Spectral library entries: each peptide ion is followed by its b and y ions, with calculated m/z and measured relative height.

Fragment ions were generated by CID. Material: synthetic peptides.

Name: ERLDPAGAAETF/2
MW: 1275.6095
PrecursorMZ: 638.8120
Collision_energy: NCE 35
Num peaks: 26
267.134 33 y2
286.151 2 b2
370.190 1 b7++
396.177 6 y3
399.235 2 b3
405.709 4 b8++
441.227 8 b9++
467.214 12 y4
505.749 21 b10++
514.262 25 b4
538.251 10 y5
556.273 100 b11++
574.291 1 y11++
595.272 7 y6
611.315 4 b5
666.309 1 y7
682.352 10 b6
739.373 6 b7
763.362 19 y8
810.410 41 b8
878.389 2 y9
881.448 20 b9
991.473 2 y10
1010.490 43 b10
1111.538 5 b11
1147.574 1 y11

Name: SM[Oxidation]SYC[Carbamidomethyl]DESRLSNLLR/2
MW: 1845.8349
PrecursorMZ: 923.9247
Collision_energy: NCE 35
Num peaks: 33
288.203 2 y2
322.107 1 b3
401.287 6 y3
436.277 3 y7++
479.793 32 y8++
485.170 5 b4
515.330 9 y4
544.315 100 y9++
566.705 1 b9++
602.362 26 y5
623.247 3 b10++
645.201 7 b5
666.763 6 b11++
681.843 9 y11++
715.446 28 y6
723.785 6 b12++
760.228 21 b6
763.375 26 y12++
806.891 67 y13++
871.547 20 y7
889.270 15 b7
958.579 44 y8
976.302 6 b8
1087.622 65 y9
1132.403 11 b9
1202.649 5 y10
1245.487 12 b10
1332.520 7 b11
1362.679 1 y11
1446.562 5 b12
1525.743 1 y12
1559.646 8 b13
1672.731 46 b14

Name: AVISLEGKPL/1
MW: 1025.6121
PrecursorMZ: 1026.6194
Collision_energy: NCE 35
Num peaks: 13
357.250 3 y3
371.229 10 b4
414.271 10 y4
484.313 16 b5
543.314 5 y5
613.356 67 b6
656.398 5 y6
670.377 51 b7
743.430 10 y7
798.472 100 b8
856.514 6 y8
895.525 15 b9
955.582 1 y9

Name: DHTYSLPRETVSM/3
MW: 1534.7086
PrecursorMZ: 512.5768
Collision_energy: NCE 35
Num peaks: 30
150.058 4 y1
237.090 29 y2
253.093 1 b2
259.106 1 b4++
302.622 1 b5++
336.159 3 y3
354.141 1 b3
359.164 1 b6++
361.679 1 y6++
410.205 5 y7++
437.206 1 y4
485.741 4 b8++
510.263 1 y9++
517.204 1 b4
550.262 2 b9++
566.249 1 y5
591.795 1 y10++
600.786 8 b10++
604.236 2 b5
642.319 19 y11++
650.320 99 b11++
693.836 100 b12++
710.848 1 y12++
717.320 3 b6
722.350 1 y6
814.373 1 b7
819.403 4 y7
970.474 1 b8
1019.519 1 y9
1200.564 1 b10

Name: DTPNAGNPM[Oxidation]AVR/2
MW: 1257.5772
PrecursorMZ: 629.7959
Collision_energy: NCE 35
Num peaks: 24
175.119 1 y1
217.082 1 b2
274.187 1 y2
314.135 1 b3
345.224 1 y3
352.181 1 y6++
416.211 1 y8++
428.178 1 b4
492.260 1 y4
499.215 5 b5
521.759 100 y10++
556.236 1 b6
572.282 1 y11++
589.313 11 y5
670.279 3 b7
703.356 2 y6
760.377 11 y7
767.332 1 b8
831.414 2 y8
914.367 1 b9
945.457 1 y9
985.404 1 b10
1042.510 2 y10
1084.473 2 b11

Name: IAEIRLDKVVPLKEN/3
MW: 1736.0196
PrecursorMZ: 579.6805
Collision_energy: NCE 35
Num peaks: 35
185.128 3 b2
252.145 1 y4++
262.103 2 y2
292.182 2 b5++
300.671 15 y5++
314.171 3 b3
350.205 4 y6++
390.198 5 y3
399.740 1 y7++
406.237 3 b7++
427.255 1 b4
463.787 8 y8++
470.285 13 b8++
503.282 4 y4
519.819 65 b9++
521.301 5 y9++
569.353 45 b10++
583.356 8 b5
600.335 100 y5
617.880 2 b11++
655.893 3 y11++
674.422 7 b12++
696.440 3 b6
699.404 29 y6
712.435 13 y12++
738.469 22 b13++
776.956 33 y13++
798.472 8 y7
802.990 16 b14++
811.467 17 b7
812.475 27 y14++
926.567 1 y8
939.562 12 b8
1038.631 3 b9
1137.699 3 b10